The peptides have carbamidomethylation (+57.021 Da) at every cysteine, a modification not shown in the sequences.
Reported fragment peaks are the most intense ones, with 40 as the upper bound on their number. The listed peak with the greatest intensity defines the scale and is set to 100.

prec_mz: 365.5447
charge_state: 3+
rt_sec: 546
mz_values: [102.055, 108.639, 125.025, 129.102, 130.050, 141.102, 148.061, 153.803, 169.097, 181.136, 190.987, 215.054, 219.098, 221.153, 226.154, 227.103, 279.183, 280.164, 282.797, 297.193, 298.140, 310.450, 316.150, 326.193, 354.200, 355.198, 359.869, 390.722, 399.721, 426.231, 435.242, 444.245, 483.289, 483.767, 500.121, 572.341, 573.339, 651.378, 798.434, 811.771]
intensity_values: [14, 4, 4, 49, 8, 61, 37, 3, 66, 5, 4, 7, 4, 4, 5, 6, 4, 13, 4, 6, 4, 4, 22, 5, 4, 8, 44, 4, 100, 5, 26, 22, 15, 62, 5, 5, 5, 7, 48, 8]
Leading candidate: KPAPEKKPAE (99%)
Modifications: none
Formula: C49H83N13O15
Calculated monoisotopic mass: 1093.6132 Da
Matched intensity: 85%
Measured neutral mass: 1093.612 Da
What each peak is:
  102.06 imm. E
  130.05 y1-H2O
  141.10 internal PA-CO
  148.06 y1
  169.10 internal PA
  219.10 y2
  226.15 b2
  227.10 internal PE
  279.18 b3-H2O
  280.16 b3-NH3
  297.19 b3
  298.14 y3-H2O
  316.15 y3
  326.19 b6²⁺
  355.20 internal PEK
  359.87 precursor-NH3³⁺
  390.72 y7-H2O²⁺
  399.72 y7²⁺
  426.23 y4-H2O
  435.24 y8²⁺
  444.25 y4
  483.29 internal PEKK
  483.77 y9²⁺
  572.34 y5
  651.38 b6
  798.43 y7

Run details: The analysed material came from Homo sapiens. Recorded for this sample: strain: HEK293T; medium: DMEM with 10% fetal calf serum and 2 mM glutamine; method: Q Exactive, HCD, label-free. Tandem mass spectra were obtained by HCD.